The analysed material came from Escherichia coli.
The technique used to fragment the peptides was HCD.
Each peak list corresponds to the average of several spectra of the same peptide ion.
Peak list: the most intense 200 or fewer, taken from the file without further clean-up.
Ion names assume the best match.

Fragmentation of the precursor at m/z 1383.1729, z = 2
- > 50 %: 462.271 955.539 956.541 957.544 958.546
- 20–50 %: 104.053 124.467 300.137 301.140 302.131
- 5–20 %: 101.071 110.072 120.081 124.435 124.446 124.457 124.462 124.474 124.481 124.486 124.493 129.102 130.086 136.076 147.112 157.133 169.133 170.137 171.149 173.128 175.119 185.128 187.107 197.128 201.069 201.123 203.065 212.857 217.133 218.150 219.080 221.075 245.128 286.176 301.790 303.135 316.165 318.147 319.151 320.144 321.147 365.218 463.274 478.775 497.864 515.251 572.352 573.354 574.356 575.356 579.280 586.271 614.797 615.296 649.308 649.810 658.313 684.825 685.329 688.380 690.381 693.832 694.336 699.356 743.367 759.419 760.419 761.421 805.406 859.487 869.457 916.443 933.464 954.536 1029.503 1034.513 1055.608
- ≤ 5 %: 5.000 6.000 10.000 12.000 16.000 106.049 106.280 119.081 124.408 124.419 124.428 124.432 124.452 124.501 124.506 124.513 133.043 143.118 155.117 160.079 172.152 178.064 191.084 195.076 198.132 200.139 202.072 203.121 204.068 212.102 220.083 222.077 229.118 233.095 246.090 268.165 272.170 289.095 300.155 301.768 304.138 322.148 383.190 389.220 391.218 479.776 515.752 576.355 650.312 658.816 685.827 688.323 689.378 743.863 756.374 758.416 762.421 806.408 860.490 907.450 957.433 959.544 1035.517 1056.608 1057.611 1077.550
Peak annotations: 147.11 is y_1 +K; 218.15 is y_2 +A; 365.22 is y_3 +F; 462.27 is y_4 +P; 575.36 is y_5 +L; 690.38 is y_6 +D; 805.41 is y_7 +D; 933.46 is y_8 +Q; 1034.51 is y_9 +T; 586.27 is b_4; 699.36 is b_5 +L; 756.37 is b_6 +G; 869.46 is b_7 +L; 693.83 is b_12++; 743.37 is b_13++ +V; 129.10 is y_1-H2O; 130.09 is y_1-NH3; 200.14 is y_2-H2O; 201.12 is y_2-NH3; 916.44 is y_8-NH3; 684.83 is b_12-H2O++; 316.17 is int(PFA); 101.07 is immonium Q; 104.05 is immonium M; 110.07 is immonium H; 120.08 is immonium F; 133.04 is immonium C(cam); 136.08 is immonium Y; 463.27 is y_4 isotope; 576.36 is y_5 isotope; 685.33 is b_12-H2O++ isotope; 685.83 is b_12-H2O++ 2nd isotope; 694.34 is b_12++ isotope; 743.86 is b_13++ isotope; 806.41 is y_7 isotope; 1035.52 is y_9 isotope
Proposed sequence: YREHLGLC[Carbamidomethyl]QASAVVM[Oxidation]TQDDLPFAK
Confidence in the match: near certain, 99%
Mods: carbamidomethylation on C8 and oxidation on M15 | Chemical formula: C120H189N33O38S2 | Calculated monoisotopic mass: 2764.3313 Da | Share of listed intensity explained: 23% | Cleavages seen: 15 of 23 | From protein: UDP-3-O-(3-hydroxymyristoyl)glucosamine N-acyltransferase (lpxD, P21645) | Stretches of unproven order: Y1-H4, C8-A12, V14-M15